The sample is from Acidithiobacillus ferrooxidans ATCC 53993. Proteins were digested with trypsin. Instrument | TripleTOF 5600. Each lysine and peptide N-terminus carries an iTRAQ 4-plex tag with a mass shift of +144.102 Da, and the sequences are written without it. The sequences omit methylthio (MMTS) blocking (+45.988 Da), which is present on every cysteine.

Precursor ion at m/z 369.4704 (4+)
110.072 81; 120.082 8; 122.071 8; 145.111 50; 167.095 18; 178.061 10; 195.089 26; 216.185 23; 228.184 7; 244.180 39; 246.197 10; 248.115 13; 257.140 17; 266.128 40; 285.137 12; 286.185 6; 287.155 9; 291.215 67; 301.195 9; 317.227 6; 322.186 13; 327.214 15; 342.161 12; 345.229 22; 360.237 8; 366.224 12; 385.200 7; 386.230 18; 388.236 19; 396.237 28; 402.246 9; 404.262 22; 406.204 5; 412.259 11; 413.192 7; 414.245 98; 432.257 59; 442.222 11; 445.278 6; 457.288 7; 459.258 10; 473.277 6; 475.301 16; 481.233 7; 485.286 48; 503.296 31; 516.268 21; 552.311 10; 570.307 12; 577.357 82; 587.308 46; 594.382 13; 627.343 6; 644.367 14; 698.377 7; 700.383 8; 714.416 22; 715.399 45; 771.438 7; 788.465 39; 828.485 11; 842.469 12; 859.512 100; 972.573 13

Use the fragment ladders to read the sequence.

The precursor is at m/z 369.4704, its charge is 4+, and its neutral mass is 1473.852 Da.

The y ions, taken from the C-terminus, build up from water plus a proton (19.018):
y1 291.215: +272.197 = K(+144.10)
y3 594.382: +303.167 = perhaps F + R (order unknown)
y5 788.465: +194.083 = perhaps G + H (order unknown)
y6 859.512: +71.047 = A
From the final y ion to the whole peptide (MH+): 615.35 = residues left unassigned

The b series is read from the N-terminus and starts from a proton (1.007):
b1 244.180: +243.173 = V with the terminal +144.10
b2 345.229: +101.049 = T
b3 432.257: +87.028 = S
b4 503.296: +71.039 = A

From b 503.296, y 859.512 and the neutral mass: 113.06 = L/I

Partial sequence: VTSALA[194.083][303.167]K. Leu and Ile weigh the same, so both are written L.

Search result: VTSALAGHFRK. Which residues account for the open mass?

- GH: calculated 194.080, observed 194.083
- FR: calculated 303.170, observed 303.167
The peptide's calculated mass is 1473.866 Da.

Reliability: confident
Peaks accounted for:
110.072,Imm-H
120.082,Imm-F
145.111,cleaved tag
195.089,int GH
216.185,a_1
244.180,b_1
257.140,int HF-CO
285.137,int HF
291.215,y_1
317.227,a_2
327.214,b_2-H2O
345.229,b_2
366.224,y_4^2
386.230,y_5-NH3^2
404.262,a_3
413.192,int AGHF
414.245,b_3-H2O
432.257,b_3
475.301,a_4
485.286,b_4-H2O
503.296,b_4
577.357,y_3-NH3
594.382,y_3
714.416,y_4-NH3
771.438,y_5-NH3
788.465,y_5
842.469,y_6-NH3
859.512,y_6
972.573,y_7